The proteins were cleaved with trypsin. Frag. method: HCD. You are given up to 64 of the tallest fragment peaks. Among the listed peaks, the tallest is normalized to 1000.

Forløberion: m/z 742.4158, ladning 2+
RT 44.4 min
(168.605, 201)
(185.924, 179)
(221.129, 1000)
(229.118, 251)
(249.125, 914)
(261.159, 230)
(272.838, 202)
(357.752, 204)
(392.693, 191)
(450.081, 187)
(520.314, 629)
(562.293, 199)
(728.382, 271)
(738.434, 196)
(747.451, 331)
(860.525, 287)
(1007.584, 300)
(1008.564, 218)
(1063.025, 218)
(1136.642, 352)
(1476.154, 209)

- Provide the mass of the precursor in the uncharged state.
  Computed: 1482.817 Da. Method: (m/z − 1.00728) × 2.

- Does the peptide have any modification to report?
  Modifications to report: none.

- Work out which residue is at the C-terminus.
  Lysine, symbol K.

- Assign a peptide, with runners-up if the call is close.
  TFVEFILNPLYK
Certainty: 99%
Other contenders: none found

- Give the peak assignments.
  221.129 a2 | 229.118 int(VE) | 249.125 b2 | 261.159 int(FI) | 520.314 y4 | 747.451 y6 | 860.525 y7 | 1007.584 y8 | 1136.642 y9

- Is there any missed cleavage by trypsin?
  Zero.

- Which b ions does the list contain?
  b2.

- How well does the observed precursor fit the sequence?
  Calculated m/z 742.4134 implies an error of +3.2 ppm.